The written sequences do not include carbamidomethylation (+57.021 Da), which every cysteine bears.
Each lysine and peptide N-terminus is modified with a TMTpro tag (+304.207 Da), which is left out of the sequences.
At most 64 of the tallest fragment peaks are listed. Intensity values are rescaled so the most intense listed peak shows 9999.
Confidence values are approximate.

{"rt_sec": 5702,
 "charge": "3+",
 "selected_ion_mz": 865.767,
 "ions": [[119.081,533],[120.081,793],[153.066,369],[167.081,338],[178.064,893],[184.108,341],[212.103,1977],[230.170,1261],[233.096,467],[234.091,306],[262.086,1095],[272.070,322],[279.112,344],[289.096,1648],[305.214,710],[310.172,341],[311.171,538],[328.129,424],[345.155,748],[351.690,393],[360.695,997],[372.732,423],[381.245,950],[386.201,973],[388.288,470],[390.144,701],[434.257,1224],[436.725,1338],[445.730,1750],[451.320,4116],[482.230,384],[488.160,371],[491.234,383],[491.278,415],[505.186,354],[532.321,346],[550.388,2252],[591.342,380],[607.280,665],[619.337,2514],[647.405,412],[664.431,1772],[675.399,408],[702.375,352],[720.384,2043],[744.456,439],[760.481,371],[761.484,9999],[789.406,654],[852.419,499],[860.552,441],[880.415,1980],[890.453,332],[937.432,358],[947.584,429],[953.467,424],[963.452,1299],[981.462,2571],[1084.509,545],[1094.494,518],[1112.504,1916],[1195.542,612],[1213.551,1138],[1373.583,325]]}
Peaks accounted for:
- y1, 451.320
- y2, 550.388
- y3, 664.431
- y4, 761.484
- y4^2, 381.245
- y5, 860.552
- y6, 947.584
- b1, 434.257
- b2, 491.278
- b3, 619.337
- b4, 720.384
- b5, 880.415
- b6, 981.462
- b7, 1112.504
- b8, 1213.551
- b9, 1373.583
- y3-NH3, 647.405
- y4-NH3, 744.456
- y4-NH3^2, 372.732
- b4-H2O, 702.375
- b6-H2O, 963.452
- b7-H2O, 1094.494
- b8-H2O, 1195.542
- a3, 591.342
- a5, 852.419
- a6, 953.467
- a7, 1084.509
- PN-CO internal, 184.108
- PN internal, 212.103
- TM internal, 233.096
- TC-CO internal, 234.091
- TC internal, 262.086
- CQ internal, 289.096
- VPN internal, 311.171
- QTC internal, 390.144
- F immonium, 120.081
- tag ion, 305.214
Best candidate: EGQTCTMTCQFSVPNVK 99%
Modifications: only the fixed ones; Monoisotopic mass: 2594.2788 Da; Matched intensity: 75%; Backbone bonds with an ion: 15 of 16; Protein's organism: Homo sapiens

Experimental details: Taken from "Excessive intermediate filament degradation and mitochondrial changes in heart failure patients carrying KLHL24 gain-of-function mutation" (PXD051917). The sample was sourced from Homo sapiens. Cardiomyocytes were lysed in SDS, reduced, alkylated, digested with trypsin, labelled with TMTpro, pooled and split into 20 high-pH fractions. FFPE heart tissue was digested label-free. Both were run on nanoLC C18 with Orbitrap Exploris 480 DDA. enzyme=trypsin. The instrument was Orbitrap Exploris 480, and the fragmentation method was HCD.